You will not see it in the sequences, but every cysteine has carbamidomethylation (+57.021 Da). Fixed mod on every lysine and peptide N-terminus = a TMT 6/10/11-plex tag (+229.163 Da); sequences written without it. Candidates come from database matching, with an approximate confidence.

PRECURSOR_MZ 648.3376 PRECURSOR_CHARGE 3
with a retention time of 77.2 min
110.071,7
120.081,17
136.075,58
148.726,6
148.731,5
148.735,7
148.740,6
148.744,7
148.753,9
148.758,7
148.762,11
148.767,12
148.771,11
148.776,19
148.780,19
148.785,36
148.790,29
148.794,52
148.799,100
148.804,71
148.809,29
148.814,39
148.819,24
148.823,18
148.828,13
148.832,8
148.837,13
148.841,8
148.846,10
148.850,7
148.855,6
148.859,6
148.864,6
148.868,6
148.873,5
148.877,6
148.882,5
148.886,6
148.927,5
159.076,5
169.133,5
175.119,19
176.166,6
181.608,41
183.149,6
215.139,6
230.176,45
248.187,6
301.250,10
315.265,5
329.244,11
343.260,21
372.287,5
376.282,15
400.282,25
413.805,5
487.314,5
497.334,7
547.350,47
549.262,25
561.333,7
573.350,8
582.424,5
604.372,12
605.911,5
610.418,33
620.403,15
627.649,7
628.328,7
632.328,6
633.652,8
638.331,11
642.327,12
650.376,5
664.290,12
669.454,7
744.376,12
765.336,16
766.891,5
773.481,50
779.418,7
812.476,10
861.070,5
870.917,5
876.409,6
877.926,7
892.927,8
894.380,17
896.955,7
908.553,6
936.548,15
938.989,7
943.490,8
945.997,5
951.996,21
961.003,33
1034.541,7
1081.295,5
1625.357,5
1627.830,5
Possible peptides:
1) LPGLYYIETDSTGER (99%)
Elemental formula: C84[13C]4H136N19[15N]O29
Calculated mass: 1941.9887 Da
Precursor mass error: +1.2 ppm
Bond coverage: 10 of 14
Organism: Escherichia coli
Residues whose order the peaks leave open: P2-G3, S11-E14
Assigned peaks: 175.119 -> y1, 549.262 -> y5, 664.290 -> y6, 765.336 -> y7, 894.380 -> y8, 343.260 -> b1, 497.334 -> b3, 610.418 -> b4, 773.481 -> b5, 936.548 -> b6, 315.265 -> a1, 582.424 -> a4, 908.553 -> a6, 642.327 -> p-H2O 3+, 136.075 -> Imm-Y

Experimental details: Sample organism: Escherichia coli. enzyme=trypsin. Acquired on Orbitrap Fusion with HCD.